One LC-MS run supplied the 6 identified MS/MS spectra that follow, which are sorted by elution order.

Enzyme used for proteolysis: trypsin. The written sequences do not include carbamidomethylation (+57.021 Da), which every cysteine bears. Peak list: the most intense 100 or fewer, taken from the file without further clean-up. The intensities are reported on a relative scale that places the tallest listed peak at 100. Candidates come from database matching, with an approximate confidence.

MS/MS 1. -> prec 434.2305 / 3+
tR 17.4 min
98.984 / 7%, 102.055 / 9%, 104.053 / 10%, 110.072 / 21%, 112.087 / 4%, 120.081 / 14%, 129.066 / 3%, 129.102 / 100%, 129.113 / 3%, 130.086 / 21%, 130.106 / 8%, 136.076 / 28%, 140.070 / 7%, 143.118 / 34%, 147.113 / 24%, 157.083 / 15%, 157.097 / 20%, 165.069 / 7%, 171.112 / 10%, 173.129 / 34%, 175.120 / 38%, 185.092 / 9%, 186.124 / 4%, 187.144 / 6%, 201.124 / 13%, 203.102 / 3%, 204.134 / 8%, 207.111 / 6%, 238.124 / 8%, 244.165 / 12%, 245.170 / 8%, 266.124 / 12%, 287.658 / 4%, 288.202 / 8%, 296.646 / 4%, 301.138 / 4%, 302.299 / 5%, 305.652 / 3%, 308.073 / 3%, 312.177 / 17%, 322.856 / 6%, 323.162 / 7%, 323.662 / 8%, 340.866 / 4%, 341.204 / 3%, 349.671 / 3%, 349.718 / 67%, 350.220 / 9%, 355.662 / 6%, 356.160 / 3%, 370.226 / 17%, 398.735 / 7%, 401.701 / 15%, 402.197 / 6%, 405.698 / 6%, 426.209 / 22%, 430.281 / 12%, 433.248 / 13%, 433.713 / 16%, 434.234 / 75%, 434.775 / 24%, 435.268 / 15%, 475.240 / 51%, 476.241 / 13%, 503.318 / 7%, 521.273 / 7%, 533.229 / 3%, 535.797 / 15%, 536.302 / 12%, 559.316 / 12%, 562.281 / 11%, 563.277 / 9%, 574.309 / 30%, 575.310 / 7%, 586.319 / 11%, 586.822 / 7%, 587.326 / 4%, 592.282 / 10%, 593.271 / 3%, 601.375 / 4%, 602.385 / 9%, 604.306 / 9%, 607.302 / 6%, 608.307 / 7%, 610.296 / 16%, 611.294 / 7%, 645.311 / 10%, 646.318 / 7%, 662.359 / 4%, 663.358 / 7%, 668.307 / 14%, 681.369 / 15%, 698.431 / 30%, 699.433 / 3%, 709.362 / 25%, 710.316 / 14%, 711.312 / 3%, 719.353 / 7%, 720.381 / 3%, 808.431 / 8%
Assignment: ETGRPSVVYHR (99%)
Chemical formula: C56H89N19O17 | Monoisotopic mass: 1299.6684 Da | Precursor mass error: +1.0 ppm | Intensity explained: 28% | Cleavages seen: 6 of 10 | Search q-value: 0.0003 | Neutral mass: 1299.670 Da | Residues whose order the peaks leave open: G3-V7
Fragment annotation: a1 at 102.055 | immonium H at 110.072 | immonium R-NH3 at 112.087 | immonium R at 129.113 | immonium Y at 136.076 | y1 at 175.120 | a2 at 203.102 | y3++ at 238.124 | y4++ at 287.658 | b6-H2O++ at 305.652 | y2 at 312.177 | b4-H2O at 426.209 | y3 at 475.240 | y3 iso1 at 476.241 | y9++ at 535.797 | y9++ iso1 at 536.302 | y4 at 574.309 | y4 iso1 at 575.310 | y10++ at 586.319 | y10++ iso1 at 586.822 | y10++ iso2 at 587.326 | b6-H2O at 610.296 | b6-H2O iso1 at 611.294 | b7-H2O at 709.362 | b8-H2O at 808.431

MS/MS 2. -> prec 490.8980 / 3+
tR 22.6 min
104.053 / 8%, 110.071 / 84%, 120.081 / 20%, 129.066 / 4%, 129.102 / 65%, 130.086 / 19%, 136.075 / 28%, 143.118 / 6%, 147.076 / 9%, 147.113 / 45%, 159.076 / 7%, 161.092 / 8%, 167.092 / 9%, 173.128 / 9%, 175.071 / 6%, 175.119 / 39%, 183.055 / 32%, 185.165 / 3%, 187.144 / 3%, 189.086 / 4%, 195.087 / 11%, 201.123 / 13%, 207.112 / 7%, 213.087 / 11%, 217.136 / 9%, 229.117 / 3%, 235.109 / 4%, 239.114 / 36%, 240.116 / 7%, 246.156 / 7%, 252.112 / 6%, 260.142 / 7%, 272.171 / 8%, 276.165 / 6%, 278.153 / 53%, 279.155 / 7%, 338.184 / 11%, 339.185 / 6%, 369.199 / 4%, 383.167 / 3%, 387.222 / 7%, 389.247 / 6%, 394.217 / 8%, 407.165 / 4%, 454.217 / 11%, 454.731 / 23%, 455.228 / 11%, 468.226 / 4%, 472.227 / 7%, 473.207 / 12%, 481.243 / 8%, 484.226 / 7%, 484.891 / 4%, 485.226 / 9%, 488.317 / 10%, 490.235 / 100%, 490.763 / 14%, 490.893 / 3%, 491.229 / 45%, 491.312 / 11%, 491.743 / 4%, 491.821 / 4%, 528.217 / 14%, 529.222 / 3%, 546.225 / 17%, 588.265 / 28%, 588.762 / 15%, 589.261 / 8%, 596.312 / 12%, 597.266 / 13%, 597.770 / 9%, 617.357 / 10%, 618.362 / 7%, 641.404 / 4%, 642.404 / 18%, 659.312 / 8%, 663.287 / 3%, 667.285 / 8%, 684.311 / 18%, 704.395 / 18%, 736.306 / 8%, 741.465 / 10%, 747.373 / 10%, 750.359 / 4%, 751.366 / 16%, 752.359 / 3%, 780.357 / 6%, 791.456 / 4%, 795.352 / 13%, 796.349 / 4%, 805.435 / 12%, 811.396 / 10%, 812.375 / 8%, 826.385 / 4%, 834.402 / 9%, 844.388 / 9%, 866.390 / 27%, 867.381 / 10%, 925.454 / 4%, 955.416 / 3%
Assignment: HTGSYLQGHPDMK (99%)
Chemical formula: C63H95N19O20S | Monoisotopic mass: 1469.6721 Da | Precursor mass error: +0.0 ppm | Intensity explained: 47% | Cleavages seen: 8 of 12 | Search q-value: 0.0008 | Neutral mass: 1469.672 Da | Residues whose order the peaks leave open: H1-T2, G3-S4, H9-D11
Fragment annotation: immonium M at 104.053 | immonium H at 110.071 | y1-H2O at 129.102 | y1-NH3 at 130.086 | immonium Y at 136.075 | y1 at 147.113 | int TG at 159.076 | int GH-CO at 167.092 | int GH at 195.087 | int PD at 213.087 | b2 at 239.114 | b2 iso1 at 240.116 | y2-H2O at 260.142 | y2 at 278.153 | y2 iso1 at 279.155 | b4 at 383.167 | int GHPD at 407.165 | y4-H2O at 472.227 | y4-NH3 at 473.207 | precursor-H2O+++ at 484.891 | precursor-NH3+++ at 485.226 | b5-H2O at 528.217 | b5-H2O iso1 at 529.222 | b5 at 546.225 | b11-H2O++ at 588.265 | b11-H2O++ iso1 at 588.762 | b11-H2O++ iso2 at 589.261 | b11++ at 597.266 | b11++ iso1 at 597.770 | b6 at 659.312 | y6-NH3 at 667.285 | y6 at 684.311 | y7-NH3 at 795.352 | y7-NH3 iso1 at 796.349 | y7 at 812.375 | b8-H2O at 826.385 | b8 at 844.388 | y8 at 925.454

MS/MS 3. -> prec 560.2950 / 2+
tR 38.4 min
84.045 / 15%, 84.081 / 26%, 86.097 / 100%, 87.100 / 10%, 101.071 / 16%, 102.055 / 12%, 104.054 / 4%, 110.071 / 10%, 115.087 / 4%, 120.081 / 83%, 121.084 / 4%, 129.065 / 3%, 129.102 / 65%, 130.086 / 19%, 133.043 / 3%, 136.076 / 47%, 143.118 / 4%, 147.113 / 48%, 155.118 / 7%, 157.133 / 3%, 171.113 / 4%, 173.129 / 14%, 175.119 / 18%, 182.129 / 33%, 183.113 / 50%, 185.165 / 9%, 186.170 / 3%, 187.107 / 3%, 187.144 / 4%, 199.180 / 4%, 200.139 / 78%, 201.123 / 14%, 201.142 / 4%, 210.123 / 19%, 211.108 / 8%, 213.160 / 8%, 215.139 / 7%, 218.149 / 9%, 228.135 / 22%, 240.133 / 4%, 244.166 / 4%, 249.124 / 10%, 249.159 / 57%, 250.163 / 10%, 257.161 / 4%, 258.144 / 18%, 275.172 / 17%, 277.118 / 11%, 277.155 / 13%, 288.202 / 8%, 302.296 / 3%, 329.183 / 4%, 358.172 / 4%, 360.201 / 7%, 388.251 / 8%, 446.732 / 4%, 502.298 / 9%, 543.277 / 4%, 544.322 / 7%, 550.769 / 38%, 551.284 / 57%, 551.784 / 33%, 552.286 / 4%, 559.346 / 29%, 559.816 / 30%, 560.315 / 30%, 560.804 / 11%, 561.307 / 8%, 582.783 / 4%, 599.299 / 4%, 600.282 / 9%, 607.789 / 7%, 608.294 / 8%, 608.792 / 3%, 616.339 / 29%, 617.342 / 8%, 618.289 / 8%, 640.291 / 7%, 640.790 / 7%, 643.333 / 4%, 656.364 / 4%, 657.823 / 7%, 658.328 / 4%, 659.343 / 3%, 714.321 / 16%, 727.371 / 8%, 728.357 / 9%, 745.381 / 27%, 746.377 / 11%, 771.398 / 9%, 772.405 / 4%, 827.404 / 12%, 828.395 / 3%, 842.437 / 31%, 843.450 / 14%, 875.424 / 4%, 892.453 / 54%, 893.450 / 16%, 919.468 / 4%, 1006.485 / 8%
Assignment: QVFENNLQK (99%)
Chemical formula: C49H78N14O16 | Monoisotopic mass: 1118.5720 Da | Precursor mass error: +3.1 ppm | Intensity explained: 57% | Cleavages seen: 7 of 8 | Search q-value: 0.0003 | Neutral mass: 1118.575 Da | Residues whose order the peaks leave open: Q1-V2
Fragment annotation: immonium E-H2O at 84.045 | immonium K-NH3 at 84.081 | immonium L/I at 86.097 | immonium L/I iso1 at 87.100 | a1 at 101.071 | immonium E at 102.055 | immonium F at 120.081 | immonium F iso1 at 121.084 | y1-H2O at 129.102 | y1-NH3 at 130.086 | y1 at 147.113 | a2 at 200.139 | a2 iso1 at 201.142 | b2-H2O at 210.123 | b2-NH3 at 211.108 | b2 at 228.135 | int FE-CO at 249.124 | y2-H2O at 257.161 | y2-NH3 at 258.144 | y2 at 275.172 | int FE at 277.118 | b3-NH3 at 358.172 | y3 at 388.251 | y7++ at 446.732 | y4 at 502.298 | precursor-H2O++ at 551.284 | precursor-H2O++ iso1 at 551.784 | precursor-H2O++ iso2 at 552.286 | b5-H2O at 600.282 | y5 at 616.339 | y5 iso1 at 617.342 | b5 at 618.289 | b6-H2O at 714.321 | y6-H2O at 727.371 | y6-NH3 at 728.357 | y6 at 745.381 | b7-H2O at 827.404 | b7-NH3 at 828.395 | y7-NH3 at 875.424 | y7 at 892.453 | y7 iso1 at 893.450

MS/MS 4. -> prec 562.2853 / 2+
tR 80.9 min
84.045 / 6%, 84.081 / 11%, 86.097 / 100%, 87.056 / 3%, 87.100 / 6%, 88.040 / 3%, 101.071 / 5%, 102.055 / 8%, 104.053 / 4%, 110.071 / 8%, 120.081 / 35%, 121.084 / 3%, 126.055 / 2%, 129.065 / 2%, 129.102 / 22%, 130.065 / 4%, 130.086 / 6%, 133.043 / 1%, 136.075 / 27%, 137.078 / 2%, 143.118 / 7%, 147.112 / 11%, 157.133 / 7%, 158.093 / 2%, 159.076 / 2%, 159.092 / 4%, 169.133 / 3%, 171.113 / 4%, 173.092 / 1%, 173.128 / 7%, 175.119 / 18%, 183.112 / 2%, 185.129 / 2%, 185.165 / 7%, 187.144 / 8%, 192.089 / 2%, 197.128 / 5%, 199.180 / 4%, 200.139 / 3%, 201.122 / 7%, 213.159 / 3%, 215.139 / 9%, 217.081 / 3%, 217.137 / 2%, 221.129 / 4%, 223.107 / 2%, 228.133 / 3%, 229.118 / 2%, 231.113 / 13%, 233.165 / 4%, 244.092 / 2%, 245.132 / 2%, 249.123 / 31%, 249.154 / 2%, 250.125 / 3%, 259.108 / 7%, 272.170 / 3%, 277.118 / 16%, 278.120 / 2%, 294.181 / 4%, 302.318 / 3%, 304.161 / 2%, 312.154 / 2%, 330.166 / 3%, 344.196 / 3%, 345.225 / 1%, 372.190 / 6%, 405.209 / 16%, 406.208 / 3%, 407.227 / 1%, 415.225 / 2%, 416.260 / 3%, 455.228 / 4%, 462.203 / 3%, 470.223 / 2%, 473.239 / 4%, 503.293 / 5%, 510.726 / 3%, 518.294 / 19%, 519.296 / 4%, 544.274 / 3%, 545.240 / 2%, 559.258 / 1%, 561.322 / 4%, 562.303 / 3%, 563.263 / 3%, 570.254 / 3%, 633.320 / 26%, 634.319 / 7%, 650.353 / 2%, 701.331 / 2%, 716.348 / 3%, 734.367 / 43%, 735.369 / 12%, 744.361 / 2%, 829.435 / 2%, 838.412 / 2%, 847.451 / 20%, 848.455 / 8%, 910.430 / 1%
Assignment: EFLTDITER (99%)
Chemical formula: C49H78N12O18 | Monoisotopic mass: 1122.5557 Da | Precursor mass error: +0.3 ppm | Intensity explained: 63% | Cleavages seen: 7 of 8 | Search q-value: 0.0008 | Neutral mass: 1122.556 Da | Residues whose order the peaks leave open: E1-F2
Fragment annotation: immonium E-H2O at 84.045 | immonium L/I at 86.097 | immonium L/I iso1 at 87.100 | immonium D at 88.040 | a1 at 102.055 | immonium F at 120.081 | immonium F iso1 at 121.084 | y1-NH3 at 158.093 | y1 at 175.119 | int LT-CO at 187.144 | int LT-H2O at 197.128 | int DI-CO at 201.122 | int LT at 215.139 | int TD at 217.081 | int DI at 229.118 | a2 at 249.123 | a2 iso1 at 250.125 | b2-H2O at 259.108 | b2 at 277.118 | b2 iso1 at 278.120 | y2 at 304.161 | int LTD-H2O at 312.154 | int LTD at 330.166 | b3-H2O at 372.190 | y3 at 405.209 | y3 iso1 at 406.208 | y7-H2O++ at 415.225 | b4-H2O at 473.239 | y4 at 518.294 | y4 iso1 at 519.296 | y5 at 633.320 | y5 iso1 at 634.319 | y6 at 734.367 | y6 iso1 at 735.369 | y7-H2O at 829.435 | y7 at 847.451 | y7 iso1 at 848.455

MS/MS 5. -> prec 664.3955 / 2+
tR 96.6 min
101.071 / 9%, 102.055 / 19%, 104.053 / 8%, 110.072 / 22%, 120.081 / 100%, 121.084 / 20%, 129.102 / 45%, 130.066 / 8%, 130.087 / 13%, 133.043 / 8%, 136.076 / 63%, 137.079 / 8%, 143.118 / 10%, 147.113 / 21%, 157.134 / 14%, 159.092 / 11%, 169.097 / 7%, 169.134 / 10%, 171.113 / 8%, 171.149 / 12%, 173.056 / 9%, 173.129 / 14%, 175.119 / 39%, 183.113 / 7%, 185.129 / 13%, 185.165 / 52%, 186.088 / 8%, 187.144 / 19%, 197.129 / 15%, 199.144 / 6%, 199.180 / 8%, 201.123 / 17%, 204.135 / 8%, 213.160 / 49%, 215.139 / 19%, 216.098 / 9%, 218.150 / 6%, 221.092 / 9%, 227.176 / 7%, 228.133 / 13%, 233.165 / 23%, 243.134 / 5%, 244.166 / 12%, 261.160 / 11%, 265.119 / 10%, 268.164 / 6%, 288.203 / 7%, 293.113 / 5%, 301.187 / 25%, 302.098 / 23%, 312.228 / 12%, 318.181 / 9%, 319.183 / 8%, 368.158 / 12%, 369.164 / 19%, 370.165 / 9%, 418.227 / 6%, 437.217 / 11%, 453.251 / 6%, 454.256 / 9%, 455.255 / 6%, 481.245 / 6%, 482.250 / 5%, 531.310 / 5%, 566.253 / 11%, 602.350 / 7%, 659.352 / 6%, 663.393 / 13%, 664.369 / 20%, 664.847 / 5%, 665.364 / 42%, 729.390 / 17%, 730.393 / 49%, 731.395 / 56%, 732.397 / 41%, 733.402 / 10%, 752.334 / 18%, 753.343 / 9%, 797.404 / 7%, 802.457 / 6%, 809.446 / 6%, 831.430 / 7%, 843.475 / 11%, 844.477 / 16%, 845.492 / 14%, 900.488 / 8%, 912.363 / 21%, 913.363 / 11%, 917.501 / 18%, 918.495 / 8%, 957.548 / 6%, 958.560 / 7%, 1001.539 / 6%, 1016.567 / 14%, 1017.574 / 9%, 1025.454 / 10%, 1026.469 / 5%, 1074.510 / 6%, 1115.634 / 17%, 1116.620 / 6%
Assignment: LVVVDSLALAEAK (99%)
Chemical formula: C60H106N14O19 | Monoisotopic mass: 1326.7759 Da | Precursor mass error: +0.4 ppm | Intensity explained: 21% | Cleavages seen: 9 of 12 | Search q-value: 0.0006 | Neutral mass: 1326.776 Da | Residues whose order the peaks leave open: L1-V2, S6-L7, A10-E11
Fragment annotation: immonium E at 102.055 | y1-H2O at 129.102 | y1-NH3 at 130.087 | y1 at 147.113 | a2 at 185.165 | y2-NH3 at 201.123 | b2 at 213.160 | y2 at 218.150 | b3 at 312.228 | y4 at 418.227 | y5 at 531.310 | y6 at 602.350 | y8 at 802.457 | y9 at 917.501 | y10 at 1016.567 | y10 iso1 at 1017.574 | y11 at 1115.634

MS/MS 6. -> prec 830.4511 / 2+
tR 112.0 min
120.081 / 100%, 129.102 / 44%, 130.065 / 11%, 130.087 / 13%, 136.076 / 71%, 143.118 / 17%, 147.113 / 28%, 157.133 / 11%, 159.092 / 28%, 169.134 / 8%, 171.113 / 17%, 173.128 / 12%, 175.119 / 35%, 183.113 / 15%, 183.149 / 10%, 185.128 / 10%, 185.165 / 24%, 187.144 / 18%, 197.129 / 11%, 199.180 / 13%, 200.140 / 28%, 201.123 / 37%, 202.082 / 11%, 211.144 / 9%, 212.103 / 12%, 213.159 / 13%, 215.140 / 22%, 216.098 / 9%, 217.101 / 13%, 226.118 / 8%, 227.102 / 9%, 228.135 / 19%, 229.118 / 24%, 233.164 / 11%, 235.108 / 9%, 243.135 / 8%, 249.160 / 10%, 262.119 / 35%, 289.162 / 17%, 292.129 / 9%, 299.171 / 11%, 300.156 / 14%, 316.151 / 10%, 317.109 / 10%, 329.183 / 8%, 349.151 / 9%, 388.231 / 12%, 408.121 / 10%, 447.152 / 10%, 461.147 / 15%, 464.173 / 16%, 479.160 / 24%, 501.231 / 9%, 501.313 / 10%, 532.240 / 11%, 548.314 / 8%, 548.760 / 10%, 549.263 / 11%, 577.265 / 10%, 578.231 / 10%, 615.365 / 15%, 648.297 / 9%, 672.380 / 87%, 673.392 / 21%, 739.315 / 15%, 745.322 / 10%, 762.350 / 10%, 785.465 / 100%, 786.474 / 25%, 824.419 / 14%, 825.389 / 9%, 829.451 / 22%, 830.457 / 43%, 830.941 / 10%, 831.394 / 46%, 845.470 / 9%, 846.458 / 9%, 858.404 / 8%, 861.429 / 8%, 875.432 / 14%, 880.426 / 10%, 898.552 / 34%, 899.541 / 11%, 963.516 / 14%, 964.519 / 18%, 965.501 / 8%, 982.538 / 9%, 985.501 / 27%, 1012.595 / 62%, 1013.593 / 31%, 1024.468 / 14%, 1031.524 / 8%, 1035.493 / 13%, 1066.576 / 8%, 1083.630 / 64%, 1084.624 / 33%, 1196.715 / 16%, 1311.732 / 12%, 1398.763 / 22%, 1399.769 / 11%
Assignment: FNSDLANILGNLVNR (90%)
Chemical formula: C72H118N22O23 | Monoisotopic mass: 1658.8740 Da | Precursor mass error: +8.2 ppm | Intensity explained: 53% | Cleavages seen: 13 of 14 | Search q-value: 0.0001 | Neutral mass: 1658.888 Da | Residues whose order the peaks leave open: F1-N2
Fragment annotation: immonium F at 120.081 | int LG-CO at 143.118 | int LA-CO at 157.133 | int LG at 171.113 | y1 at 175.119 | int LA at 185.128 | int LV-CO at 185.165 | int NI-CO at 200.140 | int DL-CO at 201.123 | int NS at 202.082 | int LV at 213.159 | int NI at 228.135 | int DL at 229.118 | b2 at 262.119 | y2 at 289.162 | int LAN at 299.171 | int DLA at 300.156 | int SDL at 316.151 | int NSD at 317.109 | b3 at 349.151 | y3 at 388.231 | b4-NH3 at 447.152 | b4 at 464.173 | y4 at 501.313 | b5 at 577.265 | y5 at 615.365 | b6 at 648.297 | y6 at 672.380 | b7-NH3 at 745.322 | b7 at 762.350 | y7 at 785.465 | y7 iso1 at 786.474 | b8-NH3 at 858.404 | b8 at 875.432 | y8 at 898.552 | y9 at 1012.595 | y9 iso1 at 1013.593 | y10 at 1083.630 | y11 at 1196.715 | y12 at 1311.732 | y13 at 1398.763 | y13 iso1 at 1399.769